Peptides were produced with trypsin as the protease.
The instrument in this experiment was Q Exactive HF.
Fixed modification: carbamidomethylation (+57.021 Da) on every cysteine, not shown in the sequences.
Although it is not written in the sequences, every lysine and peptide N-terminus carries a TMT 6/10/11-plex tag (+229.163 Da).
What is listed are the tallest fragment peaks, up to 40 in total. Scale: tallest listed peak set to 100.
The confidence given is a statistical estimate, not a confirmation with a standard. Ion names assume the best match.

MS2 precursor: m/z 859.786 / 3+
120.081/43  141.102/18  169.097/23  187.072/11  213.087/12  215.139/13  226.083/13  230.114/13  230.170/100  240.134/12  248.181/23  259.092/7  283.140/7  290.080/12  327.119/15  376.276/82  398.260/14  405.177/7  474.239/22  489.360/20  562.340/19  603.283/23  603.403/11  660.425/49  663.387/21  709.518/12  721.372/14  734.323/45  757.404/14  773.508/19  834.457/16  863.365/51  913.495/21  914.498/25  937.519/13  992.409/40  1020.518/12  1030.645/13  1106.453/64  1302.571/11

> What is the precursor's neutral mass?
Multiplying (m/z − 1.00728) by 3 gives a neutral mass of 2576.336 Da.

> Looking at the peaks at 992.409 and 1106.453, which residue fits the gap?
Here the gap is 114.044, a match for asparagine (N) with its residue mass of 114.043.

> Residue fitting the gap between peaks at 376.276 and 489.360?
Peak-to-peak difference 113.084; matches leucine or isoleucine (L/I), residue mass 113.084.

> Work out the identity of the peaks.
376.276 y1 +K | 489.360 y2 +L | 603.403 y3 +N | 660.425 y4 +G | 773.508 y5 +L | 1030.645 y8 +GSI | 474.239 b2 +ED | 603.283 b3 +E | 734.323 b4 +M | 863.365 b5 +E | 992.409 b6 +E | 1106.453 b7 +N | 1302.571 b9-H2O | 215.139 LT internal | 230.114 TQ internal | 259.092 EE internal | 230.170 whole tag

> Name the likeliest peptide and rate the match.
1) EDEMEENLTQVGSILGNLK (confident)